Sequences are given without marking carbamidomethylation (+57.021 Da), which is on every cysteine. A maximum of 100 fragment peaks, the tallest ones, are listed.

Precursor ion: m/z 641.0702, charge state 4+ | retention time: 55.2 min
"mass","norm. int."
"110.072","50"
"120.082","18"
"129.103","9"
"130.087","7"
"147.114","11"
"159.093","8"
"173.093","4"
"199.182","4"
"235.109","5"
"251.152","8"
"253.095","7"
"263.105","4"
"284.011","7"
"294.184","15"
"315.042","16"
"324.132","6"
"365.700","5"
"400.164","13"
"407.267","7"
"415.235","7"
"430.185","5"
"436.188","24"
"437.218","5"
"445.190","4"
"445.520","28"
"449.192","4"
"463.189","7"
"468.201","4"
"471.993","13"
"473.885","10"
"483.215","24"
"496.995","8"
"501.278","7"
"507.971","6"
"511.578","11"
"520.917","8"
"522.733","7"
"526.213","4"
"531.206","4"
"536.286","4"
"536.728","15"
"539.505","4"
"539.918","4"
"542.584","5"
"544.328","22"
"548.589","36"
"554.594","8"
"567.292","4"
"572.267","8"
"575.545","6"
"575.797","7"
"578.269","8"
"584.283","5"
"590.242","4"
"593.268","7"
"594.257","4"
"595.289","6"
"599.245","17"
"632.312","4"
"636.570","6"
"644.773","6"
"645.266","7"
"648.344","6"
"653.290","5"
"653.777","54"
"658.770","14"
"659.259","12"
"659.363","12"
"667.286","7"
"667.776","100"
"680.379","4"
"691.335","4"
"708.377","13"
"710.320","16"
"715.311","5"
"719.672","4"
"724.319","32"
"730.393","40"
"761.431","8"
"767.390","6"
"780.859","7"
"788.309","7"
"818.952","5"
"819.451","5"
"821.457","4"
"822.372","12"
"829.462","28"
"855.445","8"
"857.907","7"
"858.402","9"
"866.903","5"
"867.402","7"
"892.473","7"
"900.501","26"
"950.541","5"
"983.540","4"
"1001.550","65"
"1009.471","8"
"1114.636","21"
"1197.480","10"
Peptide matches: {"FDHMQQ(deam)HSGQHLITAVADHLFK": 0.75, "FDHMQ(deam)QHSGQHLITAVADHLFK": 0.20}
The doubt is over which residue is modified.
Protein match: Alanyl-tRNA editing protein Aarsd1 (AARSD1, Q9BTE6) | Residues: 103-124
Peak assignments (top candidate):
147.114: y1
294.184: y2
407.267: y3
544.328: y4
730.393: y6
365.700: y6^2+
829.462: y7
415.235: y7^2+
900.501: y8
1001.550: y9
501.278: y9^2+
1114.636: y10
818.952: y15^2+
575.545: y20^4+
263.105: b2
400.164: b3
531.206: b4
659.259: b5
788.309: b6
463.189: b7^2+
1197.480: b10
599.245: b10^2+
667.776: b11^2+
445.520: b11^3+
724.319: b12^2+
483.215: b12^3+
780.859: b13^2+
554.594: b14^3+
866.903: b15^2+
578.269: b15^3+
1009.471: b18^2+
129.103: y1-18
130.087: y1-17
983.540: y9-18
526.213: b9-18^2+
590.242: b10-18^2+
658.770: b11-18^2+
715.311: b12-18^2+
822.372: b14-18^2+
235.109: a2
636.570: precursor-18^4+
173.093: int TA
251.152: int HL
253.095: int DH
324.132: int ADH
437.218: int ADHL
110.072: immonium H
120.082: immonium F
575.797: y20^4+ iso1
819.451: y15^2+ iso1
867.402: b15^2+ iso1

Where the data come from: Species sampled: Homo sapiens. Cleaved with trypsin. Peptide fragmentation: HCD.